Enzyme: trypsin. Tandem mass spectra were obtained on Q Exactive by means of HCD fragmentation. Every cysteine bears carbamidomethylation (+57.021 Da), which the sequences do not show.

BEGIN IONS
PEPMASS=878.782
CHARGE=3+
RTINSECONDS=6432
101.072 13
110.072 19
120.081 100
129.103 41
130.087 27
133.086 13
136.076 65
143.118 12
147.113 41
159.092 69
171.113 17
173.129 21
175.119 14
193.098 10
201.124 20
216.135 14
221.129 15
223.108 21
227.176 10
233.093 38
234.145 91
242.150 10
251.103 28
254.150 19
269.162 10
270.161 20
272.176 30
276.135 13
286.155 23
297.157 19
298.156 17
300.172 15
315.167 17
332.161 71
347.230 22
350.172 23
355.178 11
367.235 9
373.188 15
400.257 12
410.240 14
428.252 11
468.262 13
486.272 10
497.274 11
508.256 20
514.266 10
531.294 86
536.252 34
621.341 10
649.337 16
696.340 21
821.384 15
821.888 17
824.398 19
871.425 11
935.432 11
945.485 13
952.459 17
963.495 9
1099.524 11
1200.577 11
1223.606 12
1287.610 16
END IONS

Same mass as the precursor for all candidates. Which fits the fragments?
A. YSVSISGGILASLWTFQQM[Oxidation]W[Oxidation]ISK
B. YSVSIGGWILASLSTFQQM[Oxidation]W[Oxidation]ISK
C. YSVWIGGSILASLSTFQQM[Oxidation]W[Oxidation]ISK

Answer: C

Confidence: 90%
Assignments: 120.081 (imm(F)) | 234.145 (y2) | 531.294 (y4-H2O) | 332.161 (b3-H2O) | 159.092 (imm(W)) | 136.076 (imm(Y)) | 129.103 (y1-H2O) | 147.113 (y1) | 233.093 (b2-H2O) | 536.252 (b4) | 272.176 (int WI-CO) | 251.103 (b2) | 130.087 (y1-NH3) | 286.155 (int VW) | 350.172 (b3) | 347.230 (y3) | 696.340 (y5) | 173.129 (int SI-CO) | 223.108 (a2) | 201.124 (int SI) | 508.256 (a4) | 824.398 (y6) | 952.459 (y7) | 315.167 (int IGGS) | 171.113 (int IG) | 649.337 (b5) | 1287.610 (y10) | 300.172 (int WI) | 373.188 (int SVW) | 216.135 (y2-H2O) | 276.135 (int FQ) | 101.072 (imm(Q)) | 945.485 (b9-H2O) | 1223.606 (y10-CH4SO) | 143.118 (int IG-CO) | 355.178 (int SVW-H2O) | 1099.524 (y8) | 935.432 (y7-NH3) | 1200.577 (y9) | 227.176 (int IL) | 486.272 (int SVWI) | 621.341 (a5) | 963.495 (b9)